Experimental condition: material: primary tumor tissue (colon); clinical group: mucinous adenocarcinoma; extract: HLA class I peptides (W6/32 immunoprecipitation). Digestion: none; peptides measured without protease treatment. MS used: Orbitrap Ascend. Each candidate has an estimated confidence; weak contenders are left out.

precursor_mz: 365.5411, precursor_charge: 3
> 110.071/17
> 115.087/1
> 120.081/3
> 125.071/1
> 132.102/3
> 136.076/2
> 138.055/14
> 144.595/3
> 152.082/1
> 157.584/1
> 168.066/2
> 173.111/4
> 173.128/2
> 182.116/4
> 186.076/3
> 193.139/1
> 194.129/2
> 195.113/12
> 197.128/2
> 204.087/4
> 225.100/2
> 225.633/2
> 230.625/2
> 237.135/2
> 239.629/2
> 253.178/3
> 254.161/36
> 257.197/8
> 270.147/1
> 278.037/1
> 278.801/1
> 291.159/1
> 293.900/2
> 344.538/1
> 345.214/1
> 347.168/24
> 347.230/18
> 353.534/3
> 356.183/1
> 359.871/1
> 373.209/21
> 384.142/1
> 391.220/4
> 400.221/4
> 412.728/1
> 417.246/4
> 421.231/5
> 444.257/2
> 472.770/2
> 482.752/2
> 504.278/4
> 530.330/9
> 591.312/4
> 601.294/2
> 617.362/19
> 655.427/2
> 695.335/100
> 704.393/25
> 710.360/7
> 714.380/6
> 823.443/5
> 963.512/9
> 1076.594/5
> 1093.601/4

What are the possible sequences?
1. RPHSSLREL [99%]

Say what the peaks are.
110.071 [imm. H], 132.102 [y1+], 230.625 [b4-H2O++], 237.135 [b2-NH3+], 239.629 [b4++], 254.161 [b2+], 373.209 [b3-H2O+], 391.220 [b3+], 400.221 [y3-NH3+], 417.246 [y3+], 421.231 [y7++], 444.257 [internal SSLR], 530.330 [y4+], 617.362 [y5+], 704.393 [y6+], 823.443 [y7-H2O+], 963.512 [b8+]

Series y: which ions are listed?
y1, y3, y4, y5, y6 and y7.

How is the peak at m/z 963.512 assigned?
Assignment for m/z 963.512: b8+, i.e. the first 8 residues (RPHSSLRE), charge 1+.